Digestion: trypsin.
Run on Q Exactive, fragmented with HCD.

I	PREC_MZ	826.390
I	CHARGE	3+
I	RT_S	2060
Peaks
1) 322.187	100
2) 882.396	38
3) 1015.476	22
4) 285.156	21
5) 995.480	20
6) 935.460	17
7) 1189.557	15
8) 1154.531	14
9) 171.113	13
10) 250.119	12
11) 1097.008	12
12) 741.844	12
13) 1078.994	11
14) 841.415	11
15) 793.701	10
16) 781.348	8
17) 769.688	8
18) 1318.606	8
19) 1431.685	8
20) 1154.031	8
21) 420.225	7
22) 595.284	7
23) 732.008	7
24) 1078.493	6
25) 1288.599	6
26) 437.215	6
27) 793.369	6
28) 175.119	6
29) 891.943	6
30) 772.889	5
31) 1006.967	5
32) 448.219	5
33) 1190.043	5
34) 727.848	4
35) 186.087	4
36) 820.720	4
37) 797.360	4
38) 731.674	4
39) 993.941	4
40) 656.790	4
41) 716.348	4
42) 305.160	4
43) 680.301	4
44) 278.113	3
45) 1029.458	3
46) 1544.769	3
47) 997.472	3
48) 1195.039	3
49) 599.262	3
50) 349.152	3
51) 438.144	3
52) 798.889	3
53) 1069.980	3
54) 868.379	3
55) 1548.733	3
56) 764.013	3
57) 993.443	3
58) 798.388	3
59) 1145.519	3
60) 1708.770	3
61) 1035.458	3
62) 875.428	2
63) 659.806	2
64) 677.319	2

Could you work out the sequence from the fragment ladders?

A precursor at m/z 826.390 with charge 3+ means a neutral mass of 2476.148 Da.

y series, read from the C-terminus, beginning at water plus a proton (19.018):
y1 175.119: +156.101 = R
y2 322.187: +147.068 = F
y3 437.215: +115.028 = D
y5 680.301: +243.086 = perhaps D + Q, or E + N, or G + W (order unknown)
y6 781.348: +101.047 = T
y7 882.396: +101.048 = T
y8 995.480: +113.084 = L/I
y9 1189.557: +194.077 = H(+57.02)
y10 1318.606: +129.049 = E
y11 1431.685: +113.079 = L/I
y12 1544.769: +113.084 = L/I
From the last y ion to the intact peptide (MH+): 932.39 = a gap, not read here

b series, read from the N-terminus, starting from a proton (1.007):
b2 171.113: +170.106 = perhaps A + V, or G + L/I (order unknown)
b3 285.156: +114.043 = N
b4 448.219: +163.063 = Y
b(n) 1288.599: +840.380 = a gap, not read here

Across the two ladders, b 448.219 to the complement of y 1544.769: 485.17 = a gap, not read here

These steps get as far as {170.106}NY{485.17}LLEH[Carbamidomethyl]LTT{243.086}DFR, leaving the gaps open. Mass does not tell L from I, so L stands for either.

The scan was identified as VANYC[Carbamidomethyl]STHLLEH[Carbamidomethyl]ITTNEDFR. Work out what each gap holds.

Gap 170.106 -> VA (170.106)
Gap 485.17 -> C[Carbamidomethyl]STH (485.169)
Gap 243.086 -> NE (243.086)
Calculated mass 2476.144 Da; observed 2476.148 Da.

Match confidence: 0.90
Ions assigned: y1 (175.119); y2 (322.187); y3 (437.215); y5 (680.301); y6 (781.348); y7 (882.396); y8 (995.480); y9 (1189.557); y9++ (595.284); y10 (1318.606); y10++ (659.806); y11 (1431.685); y11++ (716.348); y12 (1544.769); y12++ (772.889); y13++ (841.415); y14++ (891.943); y15++ (935.460); y16++ (1015.476); y17++ (1097.008); y17+++ (731.674); y18++ (1154.031); y18+++ (769.688); y19+++ (793.369); b2 (171.113); b3 (285.156); b4 (448.219); b11 (1288.599); b12++ (741.844); b13++ (798.388); b18++ (1078.493); y2-NH3 (305.160); y16-NH3++ (1006.967); y18-NH3++ (1145.519); b18-NH3++ (1069.980); a4 (420.225); prec-NH3+++ (820.720); int(AN) (186.087); int(NY-CO) (250.119); int(NY) (278.113); int(ANY) (349.152); int(NYC[Carbamidomethyl]) (438.144); y17+++ isotope (732.008); y19+++ isotope (793.701); b13++ isotope (798.889); b18++ isotope (1078.994); y18++ isotope (1154.531)